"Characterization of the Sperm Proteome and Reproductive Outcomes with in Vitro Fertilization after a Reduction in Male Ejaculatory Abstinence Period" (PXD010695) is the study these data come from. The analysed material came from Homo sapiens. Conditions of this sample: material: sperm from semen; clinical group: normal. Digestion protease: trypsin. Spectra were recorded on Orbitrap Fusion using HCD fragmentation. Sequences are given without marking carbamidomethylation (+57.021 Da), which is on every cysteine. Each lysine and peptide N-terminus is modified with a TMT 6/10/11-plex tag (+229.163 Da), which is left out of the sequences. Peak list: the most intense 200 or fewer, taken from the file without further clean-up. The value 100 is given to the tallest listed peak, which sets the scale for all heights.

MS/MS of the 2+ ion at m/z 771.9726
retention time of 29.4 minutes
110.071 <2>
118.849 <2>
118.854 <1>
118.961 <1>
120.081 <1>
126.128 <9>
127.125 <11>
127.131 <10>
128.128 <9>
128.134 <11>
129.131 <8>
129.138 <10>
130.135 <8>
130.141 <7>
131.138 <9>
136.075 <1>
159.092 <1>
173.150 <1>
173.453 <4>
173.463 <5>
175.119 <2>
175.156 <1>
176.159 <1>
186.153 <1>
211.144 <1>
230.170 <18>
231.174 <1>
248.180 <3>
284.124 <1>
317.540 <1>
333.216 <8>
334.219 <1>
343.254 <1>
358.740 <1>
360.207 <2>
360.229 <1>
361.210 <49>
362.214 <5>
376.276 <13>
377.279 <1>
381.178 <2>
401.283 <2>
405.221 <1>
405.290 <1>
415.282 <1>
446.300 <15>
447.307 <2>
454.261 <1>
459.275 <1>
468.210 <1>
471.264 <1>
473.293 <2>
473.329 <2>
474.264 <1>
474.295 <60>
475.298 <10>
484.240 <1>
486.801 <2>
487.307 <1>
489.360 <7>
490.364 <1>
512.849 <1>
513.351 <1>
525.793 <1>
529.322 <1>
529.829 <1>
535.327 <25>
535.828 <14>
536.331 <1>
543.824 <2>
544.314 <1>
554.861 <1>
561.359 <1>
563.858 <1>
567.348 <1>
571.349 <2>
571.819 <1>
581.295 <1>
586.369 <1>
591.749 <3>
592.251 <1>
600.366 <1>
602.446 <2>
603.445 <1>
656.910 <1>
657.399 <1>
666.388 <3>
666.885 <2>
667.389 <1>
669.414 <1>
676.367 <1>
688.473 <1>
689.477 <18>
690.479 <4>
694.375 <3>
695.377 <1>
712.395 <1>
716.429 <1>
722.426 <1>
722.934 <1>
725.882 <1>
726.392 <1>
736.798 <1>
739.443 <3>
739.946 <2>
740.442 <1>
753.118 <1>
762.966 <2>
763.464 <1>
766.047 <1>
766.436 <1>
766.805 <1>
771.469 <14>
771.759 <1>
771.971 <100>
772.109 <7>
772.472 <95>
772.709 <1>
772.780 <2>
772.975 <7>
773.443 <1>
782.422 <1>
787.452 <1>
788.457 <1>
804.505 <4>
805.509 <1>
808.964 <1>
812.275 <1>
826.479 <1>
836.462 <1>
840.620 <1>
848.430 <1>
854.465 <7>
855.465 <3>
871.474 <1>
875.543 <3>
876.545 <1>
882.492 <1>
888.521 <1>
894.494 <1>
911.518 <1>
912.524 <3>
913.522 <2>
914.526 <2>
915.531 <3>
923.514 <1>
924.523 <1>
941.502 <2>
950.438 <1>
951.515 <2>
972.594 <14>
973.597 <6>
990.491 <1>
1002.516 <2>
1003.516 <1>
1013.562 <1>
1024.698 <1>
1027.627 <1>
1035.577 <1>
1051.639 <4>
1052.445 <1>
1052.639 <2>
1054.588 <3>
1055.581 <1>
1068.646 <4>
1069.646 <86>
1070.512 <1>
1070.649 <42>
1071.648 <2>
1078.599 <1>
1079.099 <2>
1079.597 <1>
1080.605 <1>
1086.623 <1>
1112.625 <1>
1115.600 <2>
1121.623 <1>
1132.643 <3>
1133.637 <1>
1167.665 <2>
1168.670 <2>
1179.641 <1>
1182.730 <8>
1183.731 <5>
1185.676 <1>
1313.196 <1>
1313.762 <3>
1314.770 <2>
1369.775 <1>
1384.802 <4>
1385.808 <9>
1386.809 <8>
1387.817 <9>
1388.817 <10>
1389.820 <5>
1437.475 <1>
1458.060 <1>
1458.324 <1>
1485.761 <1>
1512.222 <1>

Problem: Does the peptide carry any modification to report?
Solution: Negative.

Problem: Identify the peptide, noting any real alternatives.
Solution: MIPPADSLLK
Match confidence: 99%

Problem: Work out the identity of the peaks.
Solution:
376.28: y(1) +K
489.36: y(2) +L
602.45: y(3) +L
689.48: y(4) +S
804.51: y(5) +D
875.54: y(6) +A
972.59: y(7) +P
486.80: y(7)^2
1069.65: y(8) +P
535.33: y(8)^2
1182.73: y(9) +I
361.21: b(1) +M
474.30: b(2) +I
571.35: b(3) +P
739.44: b(5) +PA
854.47: b(6) +D
941.50: b(7) +S
1054.59: b(8) +L
1167.67: b(9) +L
1051.64: y(8)-H2O
836.46: b(6)-H2O
333.22: a(1)
446.30: a(2)
762.97: parent-H2O^2
771.97: parent^2
211.14: int(IP)
284.12: int(PAD)
381.18: int(PPAD)
468.21: int(PPADS)
484.24: int(PADSL)
581.30: int(PPADSL)
230.17: intact tag
126.13: reporter ion
127.13: reporter ion
127.13: reporter ion
128.13: reporter ion
128.13: reporter ion
129.13: reporter ion
129.14: reporter ion
130.14: reporter ion
130.14: reporter ion
131.14: reporter ion
231.17: intact tag+i
334.22: a(1)+i
362.21: b(1)+i
377.28: y(1)+i
447.31: a(2)+i
475.30: b(2)+i
487.31: y(7)^2+i
490.36: y(2)+i
535.83: y(8)^2+i
536.33: y(8)^2+2i
603.45: y(3)+i
690.48: y(4)+i
740.44: b(5)+i
763.46: parent-H2O^2+i
772.47: parent^2+i
772.98: parent^2+2i
805.51: y(5)+i
855.47: b(6)+i
876.55: y(6)+i
973.60: y(7)+i
1052.64: y(8)-H2O+i
1070.65: y(8)+i
1071.65: y(8)+2i
1168.67: b(9)+i
1183.73: y(9)+i